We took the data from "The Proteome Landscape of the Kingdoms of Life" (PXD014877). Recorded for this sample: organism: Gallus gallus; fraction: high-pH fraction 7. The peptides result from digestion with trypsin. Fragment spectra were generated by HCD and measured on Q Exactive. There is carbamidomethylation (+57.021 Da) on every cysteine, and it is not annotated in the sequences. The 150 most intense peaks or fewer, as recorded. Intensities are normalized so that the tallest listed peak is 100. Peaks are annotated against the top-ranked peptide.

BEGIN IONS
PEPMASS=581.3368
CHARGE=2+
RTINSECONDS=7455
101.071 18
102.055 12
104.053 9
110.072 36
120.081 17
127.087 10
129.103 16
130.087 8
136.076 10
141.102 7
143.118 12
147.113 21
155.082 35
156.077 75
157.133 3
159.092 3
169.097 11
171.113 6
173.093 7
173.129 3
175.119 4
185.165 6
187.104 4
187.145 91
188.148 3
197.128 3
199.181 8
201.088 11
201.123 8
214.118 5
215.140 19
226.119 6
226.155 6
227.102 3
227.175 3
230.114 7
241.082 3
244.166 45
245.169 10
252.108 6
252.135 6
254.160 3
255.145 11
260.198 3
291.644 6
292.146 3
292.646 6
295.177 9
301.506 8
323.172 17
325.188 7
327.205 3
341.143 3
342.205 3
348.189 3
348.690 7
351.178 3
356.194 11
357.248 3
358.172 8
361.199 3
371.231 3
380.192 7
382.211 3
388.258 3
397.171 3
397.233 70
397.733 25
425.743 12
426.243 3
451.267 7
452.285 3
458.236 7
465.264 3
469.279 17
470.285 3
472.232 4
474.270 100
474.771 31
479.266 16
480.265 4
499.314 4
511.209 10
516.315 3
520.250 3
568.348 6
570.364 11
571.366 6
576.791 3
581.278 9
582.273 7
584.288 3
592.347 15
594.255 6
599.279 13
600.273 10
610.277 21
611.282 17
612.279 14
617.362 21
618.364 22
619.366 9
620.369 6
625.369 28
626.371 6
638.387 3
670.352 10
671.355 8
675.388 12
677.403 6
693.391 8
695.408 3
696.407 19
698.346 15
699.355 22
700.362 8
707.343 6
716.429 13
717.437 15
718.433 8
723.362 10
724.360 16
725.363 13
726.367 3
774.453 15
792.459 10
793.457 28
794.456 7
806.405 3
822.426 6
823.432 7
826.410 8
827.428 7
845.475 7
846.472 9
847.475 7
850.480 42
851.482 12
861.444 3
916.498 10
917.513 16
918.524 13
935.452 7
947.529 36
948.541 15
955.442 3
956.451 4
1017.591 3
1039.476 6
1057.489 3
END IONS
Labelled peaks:
156.08,y1 +H
255.15,y2 +V
356.19,y3 +T
469.28,y4 +L
568.35,y5 +V
625.37,y6 +G
696.41,y7 +A
793.46,y8 +P
397.23,y8^2
850.48,y9 +G
425.74,y9^2
947.53,y10 +P
474.27,y10^2
215.14,b2 +TL
693.39,b8
451.27,y4-18
465.26,y10-18^2
197.13,b2-18
675.39,b8-18
187.15,a2
127.09,internal PG-28
141.10,internal PA-28
155.08,internal PG
169.10,internal PA
173.13,internal TV-28
201.12,internal TV
226.12,internal GPA
252.14,internal PGP
323.17,internal PGPA
325.19,internal PAGV
371.23,internal GVLT
380.19,internal PGPAG
479.27,internal PGPAGV
110.07,immonium H
188.15,a2 iso1
397.73,y8^2 iso1
426.24,y9^2 iso1
470.29,y4 iso1
474.77,y10^2 iso1
480.27,internal PGPAGV iso1
626.37,y6 iso1
794.46,y8 iso1
851.48,y9 iso1
948.54,y10 iso1
Candidate sequences:
1) TLPGPAGVLTVH | 99%
Modified residues: none; Theoretical neutral mass: 1160.6554 Da; Error: +3.2 ppm; Explained intensity: 50%; Taxon: Gallus gallus; Termini: one end was not made by the enzyme